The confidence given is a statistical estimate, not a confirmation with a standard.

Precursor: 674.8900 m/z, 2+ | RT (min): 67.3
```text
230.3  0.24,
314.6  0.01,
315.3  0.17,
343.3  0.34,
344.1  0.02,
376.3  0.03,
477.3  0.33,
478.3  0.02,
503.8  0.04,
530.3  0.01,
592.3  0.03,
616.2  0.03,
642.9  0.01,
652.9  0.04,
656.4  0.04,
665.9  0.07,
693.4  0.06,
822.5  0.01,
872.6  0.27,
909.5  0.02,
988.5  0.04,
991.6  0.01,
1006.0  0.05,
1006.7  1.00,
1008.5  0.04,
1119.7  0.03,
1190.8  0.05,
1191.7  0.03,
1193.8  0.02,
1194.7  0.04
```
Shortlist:
- [+229.1629]-IPSETDTK[+229.1629] (prob. 99%)
Modified residues: a TMT 6/10/11-plex tag on the N-terminus and a TMT 6/10/11-plex tag on K8
Monoisotopic mass: 1347.7651 Da
Precursor mass error: +0.2 ppm
Backbone bonds with an ion: 7 of 7
Protein: Syntaxin 16 (PAPYR_8240, A0ABQ8UCJ2)
Species: Paratrimastix pyriformis
Observed mass: 1347.765 Da
Order not fixed by the main ion series: none
Peak identities: {"a1": 315.3, "b1": 343.3, "y1": 376.3, "y2": 477.3, "y2 M+1": 478.3, "y7²⁺": 503.8, "y3": 592.3, "b4": 656.4, "precursor-H2O²⁺": 665.9, "y4": 693.4, "y5": 822.5, "b6": 872.6, "y6": 909.5, "y7-H2O": 988.5, "y7": 1006.7}

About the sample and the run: Organism of origin: Paratrimastix pyriformis. The sample: material: cells; tmt channels: differential centrifugation subcellular fractions (LOPIT). Protease used: trypsin. Spectra were acquired by CID fragmentation; the instrument was Orbitrap Fusion. Fragments were measured at unit resolution, so match them within 0.5 m/z.